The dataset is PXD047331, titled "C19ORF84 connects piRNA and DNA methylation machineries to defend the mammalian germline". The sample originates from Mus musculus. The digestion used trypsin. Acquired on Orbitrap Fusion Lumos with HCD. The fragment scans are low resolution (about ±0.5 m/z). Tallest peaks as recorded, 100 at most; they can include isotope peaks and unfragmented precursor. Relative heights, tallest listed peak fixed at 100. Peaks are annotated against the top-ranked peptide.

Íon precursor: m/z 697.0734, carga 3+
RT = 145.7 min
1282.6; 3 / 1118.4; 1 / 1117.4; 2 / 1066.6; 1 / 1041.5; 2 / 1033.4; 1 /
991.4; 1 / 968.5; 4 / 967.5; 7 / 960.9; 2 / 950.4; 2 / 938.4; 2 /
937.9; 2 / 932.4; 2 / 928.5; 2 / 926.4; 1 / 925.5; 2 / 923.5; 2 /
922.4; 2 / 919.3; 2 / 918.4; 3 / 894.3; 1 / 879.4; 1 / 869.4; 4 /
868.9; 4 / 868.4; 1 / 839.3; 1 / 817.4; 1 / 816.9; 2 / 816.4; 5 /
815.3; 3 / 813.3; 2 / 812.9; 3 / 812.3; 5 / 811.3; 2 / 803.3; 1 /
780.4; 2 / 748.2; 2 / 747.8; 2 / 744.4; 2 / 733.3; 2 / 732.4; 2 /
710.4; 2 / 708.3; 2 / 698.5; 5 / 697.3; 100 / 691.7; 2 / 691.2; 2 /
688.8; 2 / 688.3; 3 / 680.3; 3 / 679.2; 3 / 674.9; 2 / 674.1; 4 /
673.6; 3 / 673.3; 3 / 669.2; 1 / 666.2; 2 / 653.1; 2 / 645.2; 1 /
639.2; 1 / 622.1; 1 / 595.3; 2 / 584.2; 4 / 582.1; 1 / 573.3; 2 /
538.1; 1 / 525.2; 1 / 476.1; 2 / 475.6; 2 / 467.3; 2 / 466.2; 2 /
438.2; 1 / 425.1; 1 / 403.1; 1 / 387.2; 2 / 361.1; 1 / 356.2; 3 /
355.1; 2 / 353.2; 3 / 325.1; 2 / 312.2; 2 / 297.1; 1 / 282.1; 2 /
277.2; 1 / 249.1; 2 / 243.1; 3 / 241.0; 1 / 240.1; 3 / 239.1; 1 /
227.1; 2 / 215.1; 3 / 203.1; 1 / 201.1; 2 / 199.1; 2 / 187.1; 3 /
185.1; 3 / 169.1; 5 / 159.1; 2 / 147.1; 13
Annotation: 147.1 [y1], 169.1 [b2], 240.1 [b3], 243.1 [y2-NH3], 353.2 [b4], 361.1 [y3], 438.2 [a5], 466.2 [b5], 573.3 [y5], 584.2 [y11++], 595.3 [b6], 710.4 [y6], 812.3 [y15++], 868.9 [y16++], 925.5 [y17++], 960.9 [y18++], 967.5 [y9], 968.5 [y9 isotope], 1066.6 [y10], 1282.6 [y12]
Best hit: APALLEIVDTVGAEHLVTLK
Estimated confidence: strong
Next best: -
Mass error: +7.3 ppm
Explained intensity: 21%
Bonds covered: 13 of 19
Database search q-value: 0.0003
Taxon: Mus musculus
Neutral mass: 2088.198 Da
Order not fixed by the main ion series: A1-P2, I7-V8, G12-E14, L16-V17, T18-L19